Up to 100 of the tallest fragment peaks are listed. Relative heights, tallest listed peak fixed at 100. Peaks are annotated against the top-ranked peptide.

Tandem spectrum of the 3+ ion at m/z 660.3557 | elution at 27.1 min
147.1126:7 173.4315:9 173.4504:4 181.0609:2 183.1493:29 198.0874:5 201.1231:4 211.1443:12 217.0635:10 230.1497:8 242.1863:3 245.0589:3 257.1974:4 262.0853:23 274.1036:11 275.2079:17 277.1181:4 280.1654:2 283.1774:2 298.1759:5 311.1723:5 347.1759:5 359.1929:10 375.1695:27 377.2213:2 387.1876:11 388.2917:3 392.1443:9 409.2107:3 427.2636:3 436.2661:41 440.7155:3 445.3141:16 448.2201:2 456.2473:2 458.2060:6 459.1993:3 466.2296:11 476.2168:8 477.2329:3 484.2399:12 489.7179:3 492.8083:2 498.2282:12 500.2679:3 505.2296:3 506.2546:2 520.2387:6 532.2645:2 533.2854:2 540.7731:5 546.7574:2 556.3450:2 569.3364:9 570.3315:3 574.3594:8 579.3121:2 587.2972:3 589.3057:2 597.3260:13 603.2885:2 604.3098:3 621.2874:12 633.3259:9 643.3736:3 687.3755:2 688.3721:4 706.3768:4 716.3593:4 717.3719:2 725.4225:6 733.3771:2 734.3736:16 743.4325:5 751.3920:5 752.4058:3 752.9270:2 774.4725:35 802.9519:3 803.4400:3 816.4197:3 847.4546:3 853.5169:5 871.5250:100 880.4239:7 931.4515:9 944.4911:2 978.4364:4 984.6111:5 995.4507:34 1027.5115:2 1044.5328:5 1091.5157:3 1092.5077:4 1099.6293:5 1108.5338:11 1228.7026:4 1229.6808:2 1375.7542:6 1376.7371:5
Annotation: 147.1126 is y1; 275.2079 is y2; 388.2917 is y3; 445.3141 is y4; 574.3594 is y5; 774.4725 is y7; 871.5250 is y8; 436.2661 is y8++; 984.6111 is y9; 492.8083 is y9++; 1099.6293 is y10; 1375.7542 is y12; 688.3721 is y12++; 802.9519 is y14++; 262.0853 is b2; 375.1695 is b3; 476.2168 is b4; 604.3098 is b5; 880.4239 is b7; 440.7155 is b7++; 995.4507 is b8; 498.2282 is b8++; 1108.5338 is b9; 257.1974 is y2-H2O; 556.3450 is y5-H2O; 643.3736 is y6-H2O; 853.5169 is y8-H2O; 427.2636 is y8-H2O++; 198.0874 is b2-CH4SO; 245.0589 is b2-NH3; 311.1723 is b3-CH4SO; 458.2060 is b4-H2O; 733.3771 is b6-H2O; 816.4197 is b7-CH4SO; 931.4515 is b8-CH4SO; 489.7179 is b8-NH3++; 1044.5328 is b9-CH4SO; 1091.5157 is b9-NH3; 347.1759 is a3; 448.2201 is a4; 183.1493 is int. LP-CO; 201.1231 is int. IS; 211.1443 is int. LP; 230.1497 is int. TK; 242.1863 is int. IK; 274.1036 is int. SEG; 277.1181 is int. FE; 280.1654 is int. PIS-H2O; 298.1759 is int. PIS; 377.2213 is int. TKF; 387.1876 is int. ISEG; 392.1443 is int. FED; 484.2399 is int. PISEG; 505.2296 is int. FEDL; 520.2387 is int. KFED; 597.3260 is int. PISEGI
Proposed peptide: M[+15.9949]NITKFEDLPISEGIKK [almost certain, 99%]
Precursor error: +0.4 ppm
Matched intensity: 75%
From protein: ATP-dependent RNA helicase CshA (CD630_07610, Q189V7)
Position in protein: 1-17
Residues the ladder does not order: M1-N2, F6-E7, I11-S12

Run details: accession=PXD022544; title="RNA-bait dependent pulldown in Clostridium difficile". This one is from Clostridioides difficile 630. Bait RNAs coupled to adaptor-biotin streptavidin Dynabeads M-270; lysate applied, washed, eluted with LDS sample buffer; LC-MS/MS on Orbitrap Fusion. Recorded for this sample: strain: 630; material: cell lysate; extract: RNA-bait pull-down eluate (streptavidin beads). The protease here was trypsin. These are HCD spectra acquired on Orbitrap Fusion.